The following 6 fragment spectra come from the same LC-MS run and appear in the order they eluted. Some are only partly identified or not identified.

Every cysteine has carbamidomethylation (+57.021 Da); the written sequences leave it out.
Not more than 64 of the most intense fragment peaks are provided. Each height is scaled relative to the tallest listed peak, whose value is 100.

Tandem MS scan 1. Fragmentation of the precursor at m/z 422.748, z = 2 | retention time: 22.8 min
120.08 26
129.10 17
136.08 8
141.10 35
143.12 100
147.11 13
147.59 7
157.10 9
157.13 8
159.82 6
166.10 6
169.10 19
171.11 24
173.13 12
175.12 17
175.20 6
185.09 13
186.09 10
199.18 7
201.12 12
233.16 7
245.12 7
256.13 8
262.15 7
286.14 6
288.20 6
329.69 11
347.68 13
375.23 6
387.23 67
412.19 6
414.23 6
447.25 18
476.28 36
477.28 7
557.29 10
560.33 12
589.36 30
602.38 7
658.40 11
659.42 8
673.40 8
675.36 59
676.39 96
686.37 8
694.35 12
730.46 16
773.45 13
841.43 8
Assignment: APSLTLSR (almost certain)
PTMs: none
Formula: C36H65N11O12
Intensity explained: 46%
Bond coverage: 6 of 7
Observed mass: 843.481 Da
Peaks accounted for: y1 (175.12), y3 (375.23), y4 (476.28), y5 (589.36), y6 (676.39), y7 (773.45), y7^2 (387.23), b2 (169.10), b3 (256.13), y2-17 (245.12), y6-18^2 (329.69), a2 (141.10), precursor-17^2 (414.23), int(PS-28) (157.10), int(SL-28) (173.13), int(PS) (185.09), int(SL) (201.12)

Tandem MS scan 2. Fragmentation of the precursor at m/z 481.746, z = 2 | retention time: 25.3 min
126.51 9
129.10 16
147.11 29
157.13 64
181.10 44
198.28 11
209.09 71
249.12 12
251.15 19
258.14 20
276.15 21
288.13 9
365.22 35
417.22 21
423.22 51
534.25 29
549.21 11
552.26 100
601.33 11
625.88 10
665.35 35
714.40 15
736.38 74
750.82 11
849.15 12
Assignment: EPAIEFEK (almost certain)
PTMs: none
Formula: C44H67N9O15
Intensity explained: 63%
Bond coverage: 7 of 7
Observed mass: 961.477 Da
Peaks accounted for: y1 (147.11), y2 (276.15), y3 (423.22), y4 (552.26), y5 (665.35), y6 (736.38), y7^2 (417.22), y1-18 (129.10), y2-18 (258.14), y4-18 (534.25), b2-18 (209.09)

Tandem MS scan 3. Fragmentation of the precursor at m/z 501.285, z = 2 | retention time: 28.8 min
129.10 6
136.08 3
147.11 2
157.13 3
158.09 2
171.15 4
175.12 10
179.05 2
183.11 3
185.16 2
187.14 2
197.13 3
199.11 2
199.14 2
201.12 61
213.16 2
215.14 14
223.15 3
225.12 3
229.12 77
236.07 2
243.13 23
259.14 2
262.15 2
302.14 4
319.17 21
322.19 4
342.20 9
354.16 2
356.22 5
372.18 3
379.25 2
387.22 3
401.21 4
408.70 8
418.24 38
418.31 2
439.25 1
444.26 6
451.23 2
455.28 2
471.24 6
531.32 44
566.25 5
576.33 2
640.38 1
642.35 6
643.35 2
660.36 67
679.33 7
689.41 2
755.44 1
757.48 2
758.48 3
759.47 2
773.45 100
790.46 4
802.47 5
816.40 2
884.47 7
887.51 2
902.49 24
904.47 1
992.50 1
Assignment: VEIEIVGSR (almost certain)
PTMs: none
Formula: C43H76N12O15
Intensity explained: 83%
Bond coverage: 8 of 8
Observed mass: 1000.555 Da
Peaks accounted for: y1 (175.12), y2 (262.15), y3 (319.17), y4 (418.24), y5 (531.32), y6 (660.36), y7 (773.45), y7^2 (387.22), y8 (902.49), b2 (229.12), b3 (342.20), b4 (471.24), y1-17 (158.09), y3-17 (302.14), y4-17 (401.21), y6-18 (642.35), y7-18 (755.44), y8-18 (884.47), a2 (201.12), int(IV-28) (185.16), int(IV) (213.16), int(EI-28) (215.14), int(EI-18) (225.12), int(EI) (243.13), int(EIE-18) (354.16), int(IEI) (356.22), int(EIE) (372.18), int(IEIV) (455.28)

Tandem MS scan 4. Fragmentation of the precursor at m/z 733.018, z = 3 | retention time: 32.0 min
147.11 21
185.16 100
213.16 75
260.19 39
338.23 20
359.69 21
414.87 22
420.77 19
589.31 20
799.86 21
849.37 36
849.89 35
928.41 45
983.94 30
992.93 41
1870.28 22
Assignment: no peptide assigned
Observed mass: 2196.032 Da

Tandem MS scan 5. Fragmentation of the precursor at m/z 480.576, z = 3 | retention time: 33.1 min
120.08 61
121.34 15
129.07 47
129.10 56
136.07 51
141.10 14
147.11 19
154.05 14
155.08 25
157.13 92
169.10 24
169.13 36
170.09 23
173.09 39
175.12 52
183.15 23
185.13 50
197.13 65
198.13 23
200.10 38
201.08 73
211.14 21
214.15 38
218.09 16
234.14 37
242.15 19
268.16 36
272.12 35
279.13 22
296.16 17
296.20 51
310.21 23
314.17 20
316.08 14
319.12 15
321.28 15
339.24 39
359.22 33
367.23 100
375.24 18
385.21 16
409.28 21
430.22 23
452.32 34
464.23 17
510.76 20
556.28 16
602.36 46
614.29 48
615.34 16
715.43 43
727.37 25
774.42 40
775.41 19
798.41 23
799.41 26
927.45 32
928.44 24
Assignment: GAAEAIEAIAHGDSK (almost certain)
PTMs: none
Formula: C60H98N18O23
Intensity explained: 19%
Bond coverage: 9 of 14
Observed mass: 1438.706 Da
Peaks accounted for: y1 (147.11), y2 (234.14), y6 (614.29), y7 (727.37), y8 (798.41), y9 (927.45), y9^2 (464.23), y11^2 (556.28), b2 (129.07), b3 (200.10), y1-18 (129.10)

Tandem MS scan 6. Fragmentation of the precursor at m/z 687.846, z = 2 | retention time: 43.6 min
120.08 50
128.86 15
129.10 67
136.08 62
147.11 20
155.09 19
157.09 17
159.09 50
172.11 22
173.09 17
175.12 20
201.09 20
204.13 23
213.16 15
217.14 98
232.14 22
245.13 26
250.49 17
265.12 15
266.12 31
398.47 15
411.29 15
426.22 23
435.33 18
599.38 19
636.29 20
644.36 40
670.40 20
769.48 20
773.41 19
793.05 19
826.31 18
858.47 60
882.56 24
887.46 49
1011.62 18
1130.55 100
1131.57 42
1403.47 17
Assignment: MIGWNEADLIGR (highly likely)
PTMs: none
Formula: C60H95N17O18S
Intensity explained: 36%
Bond coverage: 6 of 11
Observed mass: 1373.677 Da
Peaks accounted for: y1 (175.12), y2 (232.14), y6 (644.36), y7 (773.41), y8 (887.46), y10 (1130.55), b2 (245.13), a2 (217.14), Imm-W (159.09)

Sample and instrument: Cleaved with trypsin. Which instrument and fragmentation? Orbitrap Exploris 480 and HCD.